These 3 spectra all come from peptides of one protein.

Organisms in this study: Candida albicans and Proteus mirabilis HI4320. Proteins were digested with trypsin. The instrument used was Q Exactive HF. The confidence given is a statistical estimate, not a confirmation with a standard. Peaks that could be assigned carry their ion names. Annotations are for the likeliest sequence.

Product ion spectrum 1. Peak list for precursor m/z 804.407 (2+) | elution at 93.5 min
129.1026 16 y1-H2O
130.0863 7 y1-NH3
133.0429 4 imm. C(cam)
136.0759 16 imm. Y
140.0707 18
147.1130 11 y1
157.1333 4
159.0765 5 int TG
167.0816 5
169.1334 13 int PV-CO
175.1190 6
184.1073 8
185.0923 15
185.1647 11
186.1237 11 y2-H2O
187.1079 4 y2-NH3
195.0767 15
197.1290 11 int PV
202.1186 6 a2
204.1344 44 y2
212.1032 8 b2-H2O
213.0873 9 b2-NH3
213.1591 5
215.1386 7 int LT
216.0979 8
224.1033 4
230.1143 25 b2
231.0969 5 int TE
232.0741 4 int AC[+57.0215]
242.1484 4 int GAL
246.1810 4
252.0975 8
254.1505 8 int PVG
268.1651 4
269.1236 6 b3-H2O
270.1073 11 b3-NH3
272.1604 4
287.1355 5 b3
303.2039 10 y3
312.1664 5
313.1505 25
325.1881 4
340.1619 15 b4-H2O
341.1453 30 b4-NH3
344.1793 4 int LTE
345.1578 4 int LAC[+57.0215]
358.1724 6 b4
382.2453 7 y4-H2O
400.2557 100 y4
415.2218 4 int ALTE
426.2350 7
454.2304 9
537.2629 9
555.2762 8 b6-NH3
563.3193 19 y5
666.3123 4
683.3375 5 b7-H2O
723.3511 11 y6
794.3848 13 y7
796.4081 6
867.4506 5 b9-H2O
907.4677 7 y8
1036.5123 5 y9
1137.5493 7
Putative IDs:
1) QTGALTELAC[+57.0215]YPVGK (prob. 99%)

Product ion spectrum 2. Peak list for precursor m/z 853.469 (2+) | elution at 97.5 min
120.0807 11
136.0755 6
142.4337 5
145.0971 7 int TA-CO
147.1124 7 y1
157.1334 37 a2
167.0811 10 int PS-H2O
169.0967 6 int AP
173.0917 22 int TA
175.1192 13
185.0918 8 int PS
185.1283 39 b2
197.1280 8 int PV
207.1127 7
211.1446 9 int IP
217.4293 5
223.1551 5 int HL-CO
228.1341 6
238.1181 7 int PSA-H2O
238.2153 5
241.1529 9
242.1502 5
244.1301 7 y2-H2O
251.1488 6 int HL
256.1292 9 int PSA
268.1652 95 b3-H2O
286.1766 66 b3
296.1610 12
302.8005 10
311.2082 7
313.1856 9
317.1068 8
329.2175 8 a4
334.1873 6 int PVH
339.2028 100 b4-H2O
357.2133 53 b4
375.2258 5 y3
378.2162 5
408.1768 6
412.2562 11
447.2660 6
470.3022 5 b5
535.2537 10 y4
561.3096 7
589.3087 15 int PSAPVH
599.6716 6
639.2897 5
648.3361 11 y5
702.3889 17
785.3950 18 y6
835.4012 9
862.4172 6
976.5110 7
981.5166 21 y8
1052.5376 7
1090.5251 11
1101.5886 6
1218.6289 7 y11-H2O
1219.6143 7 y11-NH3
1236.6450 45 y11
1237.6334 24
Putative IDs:
1) AITAIPSAPVHLC[+57.0215]LDK (prob. 99%)

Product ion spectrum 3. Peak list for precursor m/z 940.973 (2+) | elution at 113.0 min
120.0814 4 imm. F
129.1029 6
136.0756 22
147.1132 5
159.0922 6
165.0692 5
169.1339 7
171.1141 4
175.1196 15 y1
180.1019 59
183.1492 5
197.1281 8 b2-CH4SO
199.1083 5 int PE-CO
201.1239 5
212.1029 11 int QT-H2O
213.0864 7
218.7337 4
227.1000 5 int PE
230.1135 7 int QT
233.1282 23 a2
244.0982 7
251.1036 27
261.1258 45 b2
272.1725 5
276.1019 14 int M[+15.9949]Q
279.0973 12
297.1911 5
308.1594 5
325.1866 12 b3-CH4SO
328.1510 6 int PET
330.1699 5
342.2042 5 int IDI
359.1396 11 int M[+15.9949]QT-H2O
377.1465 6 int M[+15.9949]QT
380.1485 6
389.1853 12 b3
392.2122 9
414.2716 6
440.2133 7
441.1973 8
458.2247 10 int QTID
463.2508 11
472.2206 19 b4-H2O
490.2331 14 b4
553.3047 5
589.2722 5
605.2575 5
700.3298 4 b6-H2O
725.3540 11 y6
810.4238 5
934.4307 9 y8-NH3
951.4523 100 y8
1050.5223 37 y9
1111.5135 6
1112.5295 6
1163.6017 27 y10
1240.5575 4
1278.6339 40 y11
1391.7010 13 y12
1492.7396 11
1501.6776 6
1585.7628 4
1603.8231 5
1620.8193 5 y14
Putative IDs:
1) LM[+15.9949]QTIDIVPETFNSTR (prob. 99%)

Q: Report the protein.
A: 6-phosphogluconolactonase (pgl, B4ESU1, Proteus mirabilis).

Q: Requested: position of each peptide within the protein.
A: AITAIPSAPVHLCLDK (75-90), LMQTIDIVPETFNSTR (212-227), QTGALTELACYPVGK (305-319).

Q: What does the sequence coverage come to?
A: Of the 329 residues in the protein, the peptides cover 47, or 14%.